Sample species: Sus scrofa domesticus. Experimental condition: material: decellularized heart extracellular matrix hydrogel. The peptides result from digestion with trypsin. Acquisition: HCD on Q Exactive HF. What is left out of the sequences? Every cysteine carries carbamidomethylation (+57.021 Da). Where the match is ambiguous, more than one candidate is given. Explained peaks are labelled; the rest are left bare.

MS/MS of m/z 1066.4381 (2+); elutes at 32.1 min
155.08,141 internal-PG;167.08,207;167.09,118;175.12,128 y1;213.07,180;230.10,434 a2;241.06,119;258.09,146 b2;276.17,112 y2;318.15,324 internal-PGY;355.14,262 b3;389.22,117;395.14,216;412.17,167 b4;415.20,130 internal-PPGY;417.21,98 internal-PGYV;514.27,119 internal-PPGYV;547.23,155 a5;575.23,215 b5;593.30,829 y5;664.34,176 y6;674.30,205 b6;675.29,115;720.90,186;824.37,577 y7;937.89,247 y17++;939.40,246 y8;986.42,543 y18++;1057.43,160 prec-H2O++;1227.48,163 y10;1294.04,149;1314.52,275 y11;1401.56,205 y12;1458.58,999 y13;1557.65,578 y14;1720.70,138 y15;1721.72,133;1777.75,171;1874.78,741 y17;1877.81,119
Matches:
* CPPGYVGSSCQDCAPGYTR: very strong, 99%
Mods: only the fixed ones; Elemental formula: C87H130N26O31S3; Calculated monoisotopic mass: 2130.8557 Da; Share of listed intensity explained: 82%; Bonds covered: 15 of 18; Neutral mass: 2130.862 Da; Residues whose order the peaks leave open: C10-Q11, P15-Y17